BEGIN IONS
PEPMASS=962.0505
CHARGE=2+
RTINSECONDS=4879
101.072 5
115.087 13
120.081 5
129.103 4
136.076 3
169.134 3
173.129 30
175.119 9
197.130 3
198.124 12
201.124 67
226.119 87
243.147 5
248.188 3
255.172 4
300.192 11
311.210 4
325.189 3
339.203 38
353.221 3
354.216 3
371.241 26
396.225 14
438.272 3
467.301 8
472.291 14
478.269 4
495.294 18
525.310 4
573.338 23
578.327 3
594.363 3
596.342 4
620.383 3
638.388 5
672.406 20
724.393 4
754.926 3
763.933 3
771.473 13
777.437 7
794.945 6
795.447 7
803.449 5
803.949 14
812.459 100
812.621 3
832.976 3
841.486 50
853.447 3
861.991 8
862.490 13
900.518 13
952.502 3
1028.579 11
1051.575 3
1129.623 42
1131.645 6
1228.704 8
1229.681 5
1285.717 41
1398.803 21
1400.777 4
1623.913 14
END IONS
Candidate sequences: {"SIVPQLGVTQEVVTTPVR": "secure, 99%"}
Error: +1.4 ppm | Intensity explained: 81% | Neutral mass: 1922.086 Da | Order not fixed by the main ion series: S1-I2, P16-V17
Peaks accounted for: {"y15 2+": 812.459, "int PQ": 226.119, "b2": 201.124, "y10": 1129.623, "y12": 1285.717, "int PQL": 339.203, "a2": 173.129, "y3": 371.241, "y5": 573.338, "y13": 1398.803, "y6": 672.406, "int PQLGV": 495.294, "y15-NH3 2+": 803.949, "y4": 472.291, "y15": 1623.913, "int PQLG": 396.225, "y8": 900.518, "y7": 771.473, "y16 2+ isotope": 862.490, "int PQ-CO": 198.124, "y9": 1028.579, "b3": 300.192, "y1": 175.119, "y16 2+": 861.991, "y11": 1228.704, "immonium Q": 101.072, "b6": 638.388, "y15-H2O 2+": 803.449, "b5": 525.310, "int PQLGVT": 596.342, "int VP-CO": 169.134, "int VPQ": 325.189, "int VP": 197.130, "y3-NH3": 354.216, "int IVPQ": 438.272, "y14-H2O 2+": 754.926, "y14 2+": 763.933, "b6-H2O": 620.383}

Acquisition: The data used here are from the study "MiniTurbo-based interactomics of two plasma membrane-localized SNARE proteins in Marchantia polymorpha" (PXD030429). organism=Marchantia polymorpha. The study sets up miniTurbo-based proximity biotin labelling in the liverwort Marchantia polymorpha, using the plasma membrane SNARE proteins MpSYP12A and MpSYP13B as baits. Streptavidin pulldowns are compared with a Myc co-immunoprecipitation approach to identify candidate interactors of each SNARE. The sample was digested using trypsin. Note that the data were acquired on Q Exactive with HCD fragmentation.